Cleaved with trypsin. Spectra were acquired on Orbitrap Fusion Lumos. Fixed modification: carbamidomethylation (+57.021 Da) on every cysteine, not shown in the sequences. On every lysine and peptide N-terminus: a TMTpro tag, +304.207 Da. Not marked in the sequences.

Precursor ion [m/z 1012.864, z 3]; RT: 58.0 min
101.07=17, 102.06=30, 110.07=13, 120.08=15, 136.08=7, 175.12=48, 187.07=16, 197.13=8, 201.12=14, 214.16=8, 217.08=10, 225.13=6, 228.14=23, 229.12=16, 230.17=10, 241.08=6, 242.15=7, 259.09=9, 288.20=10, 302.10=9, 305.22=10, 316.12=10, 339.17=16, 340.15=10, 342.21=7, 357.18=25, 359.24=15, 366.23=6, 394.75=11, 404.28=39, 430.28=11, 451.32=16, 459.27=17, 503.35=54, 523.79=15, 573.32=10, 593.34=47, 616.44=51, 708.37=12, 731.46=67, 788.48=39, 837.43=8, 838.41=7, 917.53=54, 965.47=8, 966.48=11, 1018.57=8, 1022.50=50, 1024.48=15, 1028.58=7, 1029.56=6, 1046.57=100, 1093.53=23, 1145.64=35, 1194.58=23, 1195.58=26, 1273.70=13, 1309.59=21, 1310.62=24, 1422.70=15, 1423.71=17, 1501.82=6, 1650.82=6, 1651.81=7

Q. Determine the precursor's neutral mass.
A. Computed: 3035.570 Da. Method: (m/z − 1.00728) × 3.

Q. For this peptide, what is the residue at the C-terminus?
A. That is arginine (R).

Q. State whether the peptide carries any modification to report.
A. The answer is no.

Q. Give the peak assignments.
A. {"imm. Q": 101.07, "imm. E": 102.06, "imm. Y": 136.08, "y1": 175.12, "internal-GE": 187.07, "internal-LD-CO": 201.12, "internal-QI-CO": 214.16, "internal-DT": 217.08, "internal-VQ": 228.14, "internal-LD": 229.12, "internal-EE-H2O": 241.08, "internal-QI": 242.15, "internal-EE": 259.09, "y2": 288.20, "internal-DGE": 302.10, "cleaved tag": 305.22, "internal-GEE": 316.12, "internal-EVQ-H2O": 339.17, "internal-EVQ": 357.18, "y3": 359.24, "b1": 404.28, "y4": 430.28, "b2": 503.35, "y5": 593.34, "b3": 616.44, "y6": 708.37, "b4": 731.46, "b5": 788.48, "b6": 917.53, "y8": 965.47, "a7": 1018.57, "y9": 1022.50, "b7": 1046.57, "y10": 1093.53, "b8": 1145.64, "y11": 1194.58, "y11 13C": 1195.58, "b9": 1273.70, "y13": 1422.70, "y13 13C": 1423.71, "b11": 1501.82}

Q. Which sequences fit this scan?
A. VVLDGEEVQIDILDTAGQEDYAAIR (99%)